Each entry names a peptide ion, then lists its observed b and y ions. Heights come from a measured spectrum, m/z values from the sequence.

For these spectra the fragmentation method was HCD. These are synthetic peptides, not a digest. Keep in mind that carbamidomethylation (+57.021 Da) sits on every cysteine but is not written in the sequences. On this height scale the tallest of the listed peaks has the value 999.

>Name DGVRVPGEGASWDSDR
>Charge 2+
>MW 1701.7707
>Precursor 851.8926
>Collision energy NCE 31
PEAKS
• 173.0557,4 (b2)
• 175.1190,165 (y1)
• 272.1241,19 (b3)
• 290.1459,4 (y2)
• 377.1779,189 (y3)
• 428.2252,59 (b4)
• 492.2049,6 (y4)
• 513.2542,5 (b11(2+))
• 527.2936,36 (b5)
• 588.7495,25 (y11(2+))
• 638.2836,5 (y12(2+))
• 678.2842,7 (y5)
• 681.3679,7 (b7)
• 716.3342,17 (y13(2+))
• 765.3162,9 (y6)
• 765.8684,8 (y14(2+))
• 794.3792,999 (y15(2+))
• 810.4105,40 (b8)
• 836.3533,10 (y7)
• 867.4319,5 (b9)
• 893.3748,57 (y8)
• 938.4690,17 (b10)
• 1022.4174,6 (y9)
• 1025.5011,21 (b11)
• 1079.4388,14 (y10)
• 1176.4916,196 (y11)
• 1211.5803,56 (b12)
• 1275.5601,51 (y12)
• 1326.6073,112 (b13)
• 1413.6393,31 (b14)
• 1431.6611,6 (y13)
• 1528.6663,72 (b15)
$$$$

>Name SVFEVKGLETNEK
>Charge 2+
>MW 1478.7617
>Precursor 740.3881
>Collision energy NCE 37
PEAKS
• 147.1128,373 (y1)
• 187.1077,755 (b2)
• 276.1554,209 (y2)
• 334.1761,488 (b3)
• 390.1983,239 (y3)
• 459.7482,112 (y8(2+))
• 463.2187,392 (b4)
• 491.2460,411 (y4)
• 509.2824,65 (y9(2+))
• 562.2871,46 (b5)
• 620.2886,215 (y5)
• 647.3379,156 (y11(2+))
• 733.3727,112 (y6)
• 747.4036,65 (b7)
• 790.3941,999 (y7)
• 860.4876,38 (b8)
• 918.4891,697 (y8)
• 1017.5575,321 (y9)
• 1146.6001,175 (y10)
• 1293.6685,166 (y11)
$$$$

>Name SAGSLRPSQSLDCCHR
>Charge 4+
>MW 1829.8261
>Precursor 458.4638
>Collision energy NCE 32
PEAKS
• 156.5926,30 (y2(2+))
• 159.0764,562 (b2)
• 175.1190,317 (y1)
• 216.0979,101 (b3)
• 236.6079,35 (y3(2+))
• 312.1779,169 (y2)
• 316.6232,329 (y4(2+))
• 374.1367,215 (y5(2+))
• 378.7036,27 (b8(2+))
• 430.6787,90 (y6(2+))
• 472.2085,205 (y3)
• 472.5471,30 (y11(3+))
• 474.1947,87 (y7(2+))
• 510.2418,84 (y12(3+))
• 539.2524,119 (y13(3+))
• 552.9121,121 (b15(3+))
• 558.2596,392 (y14(3+))
• 581.9387,42 (y15(3+))
• 630.2664,88 (y10(2+))
• 632.2391,540 (y4)
• 669.3679,57 (b7)
• 708.3170,52 (y11(2+))
• 747.2661,999 (y5)
• 764.8590,79 (y12(2+))
• 808.3750,51 (y13(2+))
• 828.8645,22 (b15(2+))
• 836.8857,74 (y14(2+))
• 860.3502,191 (y6)
• 884.4584,58 (b9)
• 947.3822,230 (y7)
$$$$

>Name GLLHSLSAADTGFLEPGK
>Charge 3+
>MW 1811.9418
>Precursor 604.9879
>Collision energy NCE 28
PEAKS
• 147.1128,35 (y1)
• 171.1128,16 (b2)
• 204.1343,76 (y2)
• 272.1605,7 (y5(2+))
• 284.1969,4 (b3)
• 301.1870,999 (y3)
• 345.6947,62 (y6(2+))
• 354.7056,5 (b7(2+))
• 374.2054,7 (y7(2+))
• 390.2242,55 (b8(2+))
• 421.2558,57 (b4)
• 424.7292,74 (y8(2+))
• 425.7427,58 (b9(2+))
• 430.2296,167 (y4)
• 482.2427,5 (y9(2+))
• 483.2562,73 (b10(2+))
• 508.2878,45 (b5)
• 517.7613,8 (y10(2+))
• 533.7800,136 (b11(2+))
• 543.3137,316 (y5)
• 553.2798,139 (y11(2+))
• 562.2908,50 (b12(2+))
• 621.3719,103 (b6)
• 635.8250,19 (b13(2+))
• 690.3821,314 (y6)
• 708.4039,125 (b7)
• 747.4036,522 (y7)
• 756.8883,22 (b15(2+))
• 779.4410,189 (b8)
• 848.4512,163 (y8)
• 850.4781,192 (b9)
• 963.4782,133 (y9)
• 965.5051,224 (b10)
• 1034.5153,31 (y10)
• 1066.5527,18 (b11)
• 1105.5524,51 (y11)
• 1123.5742,105 (b12)
• 1270.6426,39 (b13)
$$$$

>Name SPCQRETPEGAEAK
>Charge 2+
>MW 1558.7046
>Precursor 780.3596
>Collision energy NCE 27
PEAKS
• 147.1128,265 (y1)
• 218.1499,711 (y2)
• 347.1925,225 (y3)
• 475.2511,357 (y5)
• 607.2670,274 (b11(2+))
• 671.7883,555 (b12(2+))
• 688.3171,177 (y12(2+))
• 701.3464,468 (y7)
• 707.3068,443 (b13(2+))
• 758.3250,239 (b6)
• 859.3727,624 (b7)
• 1085.4680,411 (b9)
• 1213.5266,305 (b11)
• 1342.5692,999 (b12)
• 1413.6063,415 (b13)
$$$$

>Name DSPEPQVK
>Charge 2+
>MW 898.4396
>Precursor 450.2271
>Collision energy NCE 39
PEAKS
• 147.1128,172 (y1)
• 203.0663,113 (b2)
• 236.1499,34 (y4(2+))
• 246.1812,339 (y2)
• 349.1976,127 (y6(2+))
• 374.2398,88 (y3)
• 471.2926,999 (y4)
• 600.3351,72 (y5)
• 697.3879,72 (y6)
$$$$

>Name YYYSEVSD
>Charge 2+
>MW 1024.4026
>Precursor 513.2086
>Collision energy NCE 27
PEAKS
• 134.0448,175 (y1)
• 221.0768,516 (y2)
• 320.1452,286 (y3)
• 327.1339,917 (b2)
• 449.1878,235 (y4)
• 699.2832,999 (y6)
• 862.3465,331 (y7)
$$$$